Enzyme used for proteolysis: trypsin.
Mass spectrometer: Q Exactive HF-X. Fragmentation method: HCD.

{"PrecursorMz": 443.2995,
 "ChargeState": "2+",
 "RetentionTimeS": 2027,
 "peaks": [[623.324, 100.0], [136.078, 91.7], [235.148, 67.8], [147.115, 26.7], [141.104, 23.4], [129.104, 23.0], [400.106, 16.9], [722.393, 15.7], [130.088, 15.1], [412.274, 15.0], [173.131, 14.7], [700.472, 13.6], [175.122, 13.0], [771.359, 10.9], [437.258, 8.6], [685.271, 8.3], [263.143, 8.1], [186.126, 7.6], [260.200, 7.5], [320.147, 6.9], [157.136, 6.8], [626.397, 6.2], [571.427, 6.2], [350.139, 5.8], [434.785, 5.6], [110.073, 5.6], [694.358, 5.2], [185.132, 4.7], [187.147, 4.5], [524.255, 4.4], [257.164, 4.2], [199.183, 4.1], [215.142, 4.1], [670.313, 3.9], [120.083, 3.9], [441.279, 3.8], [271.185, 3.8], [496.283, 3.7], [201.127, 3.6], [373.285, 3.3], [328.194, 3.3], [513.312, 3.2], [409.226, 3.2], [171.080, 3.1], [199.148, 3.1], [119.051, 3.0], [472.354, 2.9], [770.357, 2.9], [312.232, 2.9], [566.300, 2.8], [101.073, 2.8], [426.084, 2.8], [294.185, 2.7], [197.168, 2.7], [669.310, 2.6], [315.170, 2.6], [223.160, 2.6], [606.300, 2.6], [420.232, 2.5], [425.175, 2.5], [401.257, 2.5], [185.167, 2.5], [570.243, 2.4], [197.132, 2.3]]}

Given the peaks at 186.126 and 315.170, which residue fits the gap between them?
The peaks are 129.044 apart, matching glutamate (E) with residue mass 129.043.

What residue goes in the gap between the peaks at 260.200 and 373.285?
The spacing of 113.085 matches leucine or isoleucine (L/I), whose residue mass is 113.084.

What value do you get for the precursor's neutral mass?
Subtract 1.00728 from the m/z and multiply the result by 2: 884.584 Da.

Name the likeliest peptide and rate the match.
  [+57.0215]-KEVVLLK (prob. 0.90)

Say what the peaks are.
129.104 = y1-H2O; 130.088 = y1-NH3; 147.115 = y1; 186.126 = b1; 260.200 = y2; 315.170 = b2; 373.285 = y3; 434.785 = precursor-NH3 2+; 472.354 = y4; 496.283 = b4-NH3; 513.312 = b4; 571.427 = y5; 626.397 = b5; 700.472 = y6

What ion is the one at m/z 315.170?
The identity of the m/z 315.170 peak is b2: the first 2 residues (KE), charge 1+.

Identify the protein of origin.
Small ribosomal subunit protein uS2 (rpsB, A0A1D2K665, Brochothrix thermosphacta), residues 132 to 138.

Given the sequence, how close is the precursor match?
Since the calculated m/z is 443.2920, the error works out to +16.9 ppm.